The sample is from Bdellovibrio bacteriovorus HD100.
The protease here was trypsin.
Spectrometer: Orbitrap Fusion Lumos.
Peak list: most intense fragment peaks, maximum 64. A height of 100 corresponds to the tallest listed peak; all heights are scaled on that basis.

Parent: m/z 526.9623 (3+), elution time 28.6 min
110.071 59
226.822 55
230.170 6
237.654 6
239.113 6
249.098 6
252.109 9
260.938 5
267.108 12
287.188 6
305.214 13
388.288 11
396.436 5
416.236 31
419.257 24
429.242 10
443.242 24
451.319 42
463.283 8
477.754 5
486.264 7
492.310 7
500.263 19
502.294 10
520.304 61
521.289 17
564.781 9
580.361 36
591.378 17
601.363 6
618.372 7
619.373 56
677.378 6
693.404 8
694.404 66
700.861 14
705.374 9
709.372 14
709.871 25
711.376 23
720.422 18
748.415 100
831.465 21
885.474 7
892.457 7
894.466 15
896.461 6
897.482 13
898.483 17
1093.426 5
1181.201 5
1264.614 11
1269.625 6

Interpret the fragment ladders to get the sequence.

The precursor at m/z 526.9623, charge 3+, has a neutral mass of 1577.865 Da.

y ladder, starting at 19.018 for water plus a proton, read from the C-terminus:
y1 451.319: +432.301 = K(+304.21)
y2 580.361: +129.042 = E
y3 694.404: +114.043 = N
y4 831.465: +137.061 = H
The last y ion falls 747.41 short of MH+, which corresponds to a gap, not read here

b series, N-terminal residue first, counted from a proton (1.007):
b1 419.257: +418.250 = N with the terminal +304.21
b2 520.304: +101.047 = T
b3 619.373: +99.069 = V
b4 748.415: +129.042 = E
b5 885.474: +137.059 = H
The gap from the last b ion to the whole peptide (MH+, less water) is 675.39, which corresponds to a gap, not read here

Match = (tmtpro)-NTVEHNEK(tmtpro), mass (calc.) = 1577.866 Da.

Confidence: 0.99
Interpreted peaks: 748.415 b4, 694.404 y3, 520.304 b2, 110.071 imm. H, 619.373 b3, 451.319 y1, 580.361 y2, 416.236 y4^2, 443.242 b5^2, 419.257 b1, 831.465 y4, 500.263 b6^2, 720.422 a4, 591.378 a3, 521.289 p-NH3^3, 305.214 intact tag, 267.108 int(EH), 502.294 b2-H2O, 564.781 b7^2, 252.109 int(HN), 492.310 a2, 885.474 b5, 601.363 b3-H2O, 677.378 y3-NH3, 239.113 int(EH-CO), 249.098 int(EH-H2O)